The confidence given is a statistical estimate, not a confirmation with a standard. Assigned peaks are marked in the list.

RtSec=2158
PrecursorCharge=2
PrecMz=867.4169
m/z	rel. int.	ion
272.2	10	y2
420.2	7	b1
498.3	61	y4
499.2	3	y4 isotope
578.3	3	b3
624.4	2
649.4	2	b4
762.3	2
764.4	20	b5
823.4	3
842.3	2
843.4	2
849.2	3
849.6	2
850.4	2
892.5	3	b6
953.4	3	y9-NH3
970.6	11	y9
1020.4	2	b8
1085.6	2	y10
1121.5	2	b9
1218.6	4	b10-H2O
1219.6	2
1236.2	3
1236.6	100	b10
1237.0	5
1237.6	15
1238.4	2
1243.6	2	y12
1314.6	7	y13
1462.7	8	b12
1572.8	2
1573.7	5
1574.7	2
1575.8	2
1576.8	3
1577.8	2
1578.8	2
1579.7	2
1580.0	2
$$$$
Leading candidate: (+304.21)-DASADQGATDPEPR (almost certain)
Modified residues: a TMTpro tag on the N-terminus
Formula: C64[13C]7H113N19[15N]2O29
Monoisotopic mass: 1732.8189 Da
Bond coverage: 10 of 13
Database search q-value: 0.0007
Species: Streptomyces formicae
Order not fixed by the main ion series: G7-A8, P11-E12, P13-R14

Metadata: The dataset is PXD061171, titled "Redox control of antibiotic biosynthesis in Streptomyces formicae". Derived from Streptomyces formicae. Sample details: material: whole-cell biomass; medium: SFM agar; time: 5 days growth. Peptides were produced with trypsin as the protease. Acquisition: CID on Orbitrap Eclipse. Fragment m/z values are accurate only to about 0.5.